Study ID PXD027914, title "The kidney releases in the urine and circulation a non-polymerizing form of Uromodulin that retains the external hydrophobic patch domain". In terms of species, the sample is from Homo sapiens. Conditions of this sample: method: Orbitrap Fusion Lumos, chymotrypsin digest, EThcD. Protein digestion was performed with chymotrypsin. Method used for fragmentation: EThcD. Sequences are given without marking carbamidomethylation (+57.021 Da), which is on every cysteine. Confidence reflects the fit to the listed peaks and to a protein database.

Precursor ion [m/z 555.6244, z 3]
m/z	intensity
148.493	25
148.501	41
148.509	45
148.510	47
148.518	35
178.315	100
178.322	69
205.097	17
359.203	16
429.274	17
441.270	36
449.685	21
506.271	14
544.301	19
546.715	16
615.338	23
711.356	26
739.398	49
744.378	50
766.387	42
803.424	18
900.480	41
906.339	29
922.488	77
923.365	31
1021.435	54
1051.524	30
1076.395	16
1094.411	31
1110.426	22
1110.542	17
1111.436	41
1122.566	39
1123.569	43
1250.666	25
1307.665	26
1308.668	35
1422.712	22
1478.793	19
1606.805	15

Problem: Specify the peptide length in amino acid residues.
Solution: Its length is 13 residues.

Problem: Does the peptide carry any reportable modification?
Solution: The answer is no.

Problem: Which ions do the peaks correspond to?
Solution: y1+ +W (205.097) | z4+ (544.301) | z5+ +A (615.338) | z6+ +E (744.378) | z7+ +R (900.480) | z10+ +FYP (1307.665) | z11++ +N (711.356) | c3+ +LNN (359.203) | c4+ +F (506.271) | c6+ +YP (766.387) | c7+ +R (922.488) | c8+ +E (1051.524) | c9+ +A (1122.566) | c10+ +K (1250.666) | c12++ +VQ (739.398) | z10+H+ (1308.668) | z11+H+ (1422.712) | c9+ iso1 (1123.569)

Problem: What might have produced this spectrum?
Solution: LNNFYPREAKVQW
Estimated probability: 99%
Next best: none in contention

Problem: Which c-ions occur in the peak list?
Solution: c3, c4, c6, c7, c8, c9, c10 and c12.

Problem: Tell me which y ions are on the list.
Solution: y1.

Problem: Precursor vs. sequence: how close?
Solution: That is an error of +2.6 ppm, since the calculated m/z is 555.6230.